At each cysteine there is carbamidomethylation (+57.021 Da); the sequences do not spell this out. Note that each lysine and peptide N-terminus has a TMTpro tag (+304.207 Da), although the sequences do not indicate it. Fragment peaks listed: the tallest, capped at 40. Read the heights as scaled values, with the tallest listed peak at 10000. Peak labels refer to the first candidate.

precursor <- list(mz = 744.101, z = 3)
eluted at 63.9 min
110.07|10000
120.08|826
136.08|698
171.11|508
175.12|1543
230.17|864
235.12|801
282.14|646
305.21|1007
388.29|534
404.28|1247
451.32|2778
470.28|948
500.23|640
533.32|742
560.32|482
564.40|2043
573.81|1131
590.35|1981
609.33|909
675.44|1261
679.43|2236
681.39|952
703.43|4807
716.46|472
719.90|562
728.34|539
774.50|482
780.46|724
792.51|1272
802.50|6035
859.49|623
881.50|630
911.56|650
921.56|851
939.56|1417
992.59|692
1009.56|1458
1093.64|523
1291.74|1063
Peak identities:
- y1+ +K, 451.32
- y2+ +L, 564.40
- y3+ +D, 679.43
- y4+ +I, 792.51
- y5+ +E, 921.56
- y6+ +A, 992.59
- y7+ +T, 1093.64
- y9+ +PT, 1291.74
- b1+ +V, 404.28
- b2+ +E, 533.32
- b3+ +G, 590.35
- b4+ +I, 703.43
- b5+ +V, 802.50
- b6+ +H, 939.56
- b6++, 470.28
- b11++, 719.90
- y4-H2O+, 774.50
- a4+, 675.44
- a6+, 911.56
- internal GI, 171.11
- internal HP, 235.12
- internal PTTAE, 500.23
- immonium H, 110.07
- cleaved tag, 305.21
Interpretation: VEGIVHPTTAEIDLK
Chance of being right: 99%
Not ruled out: none
PTMs: only the fixed ones | Cleavages seen: 13 of 14 | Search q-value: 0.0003 | Source protein: Core histone macro-H2A.2 (MACROH2A2, Q9P0M6) | Species: Homo sapiens

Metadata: In terms of species, the sample is from Homo sapiens. Recorded for this sample: material: cells. Protein digestion was performed with trypsin. Tandem mass spectra were obtained by HCD.